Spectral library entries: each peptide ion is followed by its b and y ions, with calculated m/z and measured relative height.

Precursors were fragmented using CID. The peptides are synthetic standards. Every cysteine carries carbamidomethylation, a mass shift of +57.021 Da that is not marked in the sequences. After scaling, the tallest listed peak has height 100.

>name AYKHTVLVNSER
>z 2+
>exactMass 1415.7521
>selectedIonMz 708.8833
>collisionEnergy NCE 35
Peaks
304.162 [1] "y2+"
363.203 [6] "b3+"
391.194 [4] "y3+"
500.262 [4] "b4+"
505.237 [18] "y4+"
527.786 [39] "y9++"
557.306 [2] "b10++"
591.833 [27] "y10++"
601.309 [13] "b5+"
604.305 [18] "y5+"
673.365 [7] "y11++"
700.378 [100] "b6+"
717.389 [32] "y6+"
813.462 [11] "b7+"
816.457 [34] "y7+"
912.530 [11] "b8+"
917.505 [64] "y8+"
1026.573 [2] "b9+"
1054.564 [81] "y9+"
1113.605 [1] "b10+"
1182.659 [1] "y10+"
1242.648 [5] "b11+"
$$$$

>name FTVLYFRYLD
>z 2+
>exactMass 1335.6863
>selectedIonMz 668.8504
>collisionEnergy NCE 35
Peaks
247.129 [5] "y2+"
249.123 [6] "b2+"
348.192 [7] "b3+"
357.184 [1] "y5++"
410.192 [3] "y3+"
438.716 [1] "y6++"
461.276 [17] "b4+"
464.258 [4] "b7++"
495.258 [4] "y7++"
544.792 [13] "y8++"
545.790 [43] "b8++"
566.293 [23] "y4+"
595.316 [6] "y9++"
602.332 [100] "b9++"
624.339 [92] "b5+"
713.362 [59] "y5+"
771.408 [8] "b6+"
876.425 [88] "y6+"
927.509 [20] "b7+"
989.509 [41] "y7+"
1088.578 [20] "y8+"
1090.572 [39] "b8+"
1203.656 [4] "b9+"
$$$$

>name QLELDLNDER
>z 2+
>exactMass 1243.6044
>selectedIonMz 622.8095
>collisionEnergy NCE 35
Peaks
242.150 [10] "b2+"
304.162 [29] "y2+"
371.193 [14] "b3+"
419.188 [24] "y3+"
484.277 [10] "b4+"
502.238 [5] "y8++"
533.231 [62] "y4+"
599.304 [10] "b5+"
646.315 [52] "y5+"
761.342 [100] "y6+"
874.427 [38] "y7+"
941.457 [14] "b8+"
1003.469 [33] "y8+"
1070.500 [10] "b9+"
$$$$

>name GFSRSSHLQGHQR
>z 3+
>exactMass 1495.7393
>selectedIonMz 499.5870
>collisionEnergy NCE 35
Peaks
175.119 [7] "y1+"
205.097 [2] "b2+"
224.619 [4] "b4++"
249.133 [2] "y4++"
268.135 [4] "b5++"
303.178 [13] "y2+"
313.162 [6] "y5++"
369.704 [33] "y6++"
380.180 [52] "b7++"
436.722 [54] "b8++"
438.233 [11] "y7++"
440.236 [6] "y3+"
448.230 [8] "b4+"
481.749 [100] "y8++"
525.265 [5] "y9++"
529.262 [7] "b10++"
535.262 [5] "b5+"
597.792 [6] "b11++"
603.316 [9] "y10++"
622.294 [5] "b6+"
625.316 [66] "y5+"
646.832 [26] "y11++"
661.821 [9] "b12++"
738.401 [21] "y6+"
759.353 [44] "b7+"
872.437 [7] "b8+"
$$$$

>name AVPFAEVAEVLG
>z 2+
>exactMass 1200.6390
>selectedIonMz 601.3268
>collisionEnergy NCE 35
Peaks
189.123 [9] "y2+"
288.192 [9] "y3+"
415.234 [6] "b4+"
417.234 [26] "y4+"
486.271 [18] "b5+"
488.271 [74] "y5+"
587.340 [100] "y6+"
615.314 [91] "b6+"
714.382 [76] "b7+"
716.383 [15] "y7+"
785.419 [41] "b8+"
787.420 [12] "y8+"
914.462 [29] "b9+"
1013.530 [68] "b10+"
1031.541 [9] "y10+"
$$$$

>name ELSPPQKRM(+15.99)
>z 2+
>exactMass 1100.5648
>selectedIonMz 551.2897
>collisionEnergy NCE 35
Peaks
166.053 [4] "y1+"
322.154 [4] "y2+"
330.166 [2] "b3+"
338.184 [6] "y5++"
386.710 [100] "y6++"
430.226 [39] "y7++"
450.249 [4] "y3+"
468.767 [16] "b8++"
486.768 [18] "y8++"
524.271 [6] "b5+"
578.308 [2] "y4+"
675.361 [10] "y5+"
772.413 [20] "y6+"
859.445 [10] "y7+"
936.526 [10] "b8+"
$$$$